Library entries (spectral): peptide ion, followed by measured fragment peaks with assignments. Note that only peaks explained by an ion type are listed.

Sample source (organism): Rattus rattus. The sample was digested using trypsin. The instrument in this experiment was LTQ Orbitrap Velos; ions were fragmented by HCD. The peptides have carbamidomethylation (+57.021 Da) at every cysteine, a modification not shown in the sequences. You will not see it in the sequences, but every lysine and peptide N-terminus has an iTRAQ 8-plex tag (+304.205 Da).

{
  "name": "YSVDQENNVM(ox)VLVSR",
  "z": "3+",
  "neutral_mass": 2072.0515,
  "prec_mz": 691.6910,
  "ions": [[656.410,100,"y6-CH4SO"],[468.273,96,"b1"],[175.119,87,"y1"],[769.400,65,"b4"],[555.306,65,"b2"],[537.294,63,"b2-H2O"],[573.372,50,"y5"],[474.303,50,"y4"],[262.151,47,"y2"],[361.220,35,"y3"],[440.278,31,"a1"],[245.124,29,"y2-NH3"],[654.374,28,"b3"],[755.477,27,"y7-CH4SO"],[102.055,23,"immonium E"],[636.365,23,"b3-H2O"],[897.458,22,"b5"],[158.092,21,"y1-NH3"],[244.093,20,"internal DQ"],[305.210,19,"whole tag"],[983.565,17,"y9-CH4SO"],[720.406,17,"y6"],[626.378,16,"a3"],[101.071,16,"immonium Q"],[159.112,15,"internal SV-CO"],[213.160,14,"internal VL"],[869.527,13,"y8-CH4SO"],[187.108,13,"internal SV"],[527.311,12,"a2"],[136.076,12,"immonium Y"],[344.193,11,"y3-NH3"],[185.165,11,"internal VL-CO"],[247.111,10,"internal VM(ox)"],[1026.500,9,"b6"],[112.087,9,"immonium R-NH3"],[229.093,9,"internal NN"],[219.117,9,"internal VM(ox)-CO"],[302.135,7,"internal SVD"],[244.142,7,"y2-H2O"],[215.103,6,"internal VD"]]
}
Chance of being right: 0.99

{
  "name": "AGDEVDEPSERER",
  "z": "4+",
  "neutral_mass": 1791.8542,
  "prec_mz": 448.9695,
  "ions": [[509.233,100,"y8^2"],[451.720,93,"y7^2"],[387.199,93,"y6^2"],[548.295,42,"b3"],[558.767,40,"y9^2"],[677.338,39,"b4"],[376.247,37,"b1"],[442.714,33,"y7-H2O^2"],[623.289,22,"y10^2"],[614.284,19,"y10-H2O^2"],[102.055,17,"immonium E"],[378.686,16,"y6-NH3^2"],[433.269,15,"b2"],[756.365,15,"y6-NH3"],[245.077,15,"internal DE"],[175.119,14,"y1"],[443.210,14,"y7-NH3^2"],[217.082,12,"internal SE"],[709.312,10,"y12^2"],[305.209,9,"whole tag"],[173.056,9,"internal GD"],[649.339,7,"a4"],[500.724,5,"y8-NH3^2"],[444.713,5,"parent-NH3^4"],[230.635,5,"y3^2"],[215.103,5,"internal VD"],[302.098,4,"internal GDE"],[680.805,4,"y11^2"],[500.230,4,"y8-H2O^2"],[1000.438,4,"y8-NH3"],[773.391,4,"y6"],[355.160,3,"y12^4"],[348.250,3,"a1"],[304.162,3,"y2"],[599.274,3,"internal PSERE"],[199.071,3,"internal SE-H2O"]]
}
Chance of being right: 0.99

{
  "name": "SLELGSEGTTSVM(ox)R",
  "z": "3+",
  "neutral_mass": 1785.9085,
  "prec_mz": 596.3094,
  "ions": [[634.369,100,"b3"],[392.242,50,"b1"],[703.375,45,"y7-CH4SO"],[505.327,36,"b2"],[102.055,26,"immonium E"],[444.257,24,"y4-CH4SO"],[545.305,24,"y5-CH4SO"],[175.119,21,"y1"],[606.376,18,"a3"],[487.316,18,"b2-H2O"],[477.331,15,"a2"],[646.354,13,"y6-CH4SO"],[508.256,11,"y4"],[747.456,10,"b4"],[804.476,10,"b5"],[357.225,9,"y3-CH4SO"],[976.471,8,"y10-CH4SO"],[832.418,8,"y8-CH4SO"],[256.093,8,"internal GSE-H2O"],[189.087,8,"internal TS"],[873.499,7,"b6-H2O"],[199.072,7,"internal SE-H2O"],[258.159,6,"y2-CH4SO"],[609.303,6,"y5"],[217.082,6,"internal SE"],[616.360,6,"b3-H2O"],[767.372,6,"y7"],[305.211,6,"whole tag"],[171.077,6,"internal TS-H2O"],[322.155,5,"y2"],[421.222,5,"y3"],[919.453,5,"y9-CH4SO"],[158.093,4,"y1-NH3"],[215.139,4,"internal LE-CO"],[145.061,4,"internal GS"],[171.113,4,"internal LG"],[127.051,3,"internal GS-H2O"],[159.077,3,"internal GT"],[243.135,3,"internal LE"],[719.458,3,"a4"],[225.123,3,"internal LE-H2O"],[749.364,3,"y7-H2O"],[364.247,3,"a1"],[274.104,3,"internal GSE"],[169.062,3,"internal EG-H2O"],[710.349,2,"y6"],[187.072,2,"internal EG"],[112.087,2,"immonium R-NH3"]]
}
Chance of being right: 0.99

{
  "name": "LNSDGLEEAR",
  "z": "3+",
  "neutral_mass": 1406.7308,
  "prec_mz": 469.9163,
  "ions": [[504.242,100,"y4"],[418.293,74,"b1"],[246.156,74,"y2"],[674.347,54,"y6"],[375.199,37,"y3"],[175.119,33,"y1"],[532.337,32,"b2"],[791.417,22,"b5"],[305.209,22,"whole tag"],[486.231,21,"y4-H2O"],[789.375,18,"y7"],[143.118,16,"internal GL-CO"],[158.092,15,"y1-NH3"],[229.129,14,"y2-NH3"],[390.298,12,"a1"],[734.398,12,"b4"],[617.328,11,"y5"],[102.055,9,"immonium E"],[876.404,8,"y8"],[858.389,8,"y8-H2O"],[774.393,7,"b5-NH3"],[241.082,7,"internal EE-H2O"],[259.091,6,"internal EE"],[357.187,6,"y3-H2O"],[203.067,6,"internal SD"],[773.410,6,"b5-H2O"],[260.088,5,"internal SDG"],[202.082,5,"internal NS"],[972.448,5,"y9-H2O"],[601.364,5,"b3-H2O"],[771.366,5,"y7-H2O"],[717.372,4,"b4-NH3"],[174.087,4,"internal NS-CO"],[619.373,4,"b3"],[185.057,3,"internal SD-H2O"],[171.113,3,"internal GL"],[504.343,3,"a2"],[487.215,3,"y4-NH3"],[243.133,3,"internal LE"],[184.071,3,"internal NS-H2O"],[656.329,3,"y6-H2O"],[112.087,2,"immonium R-NH3"]]
}
Chance of being right: 0.99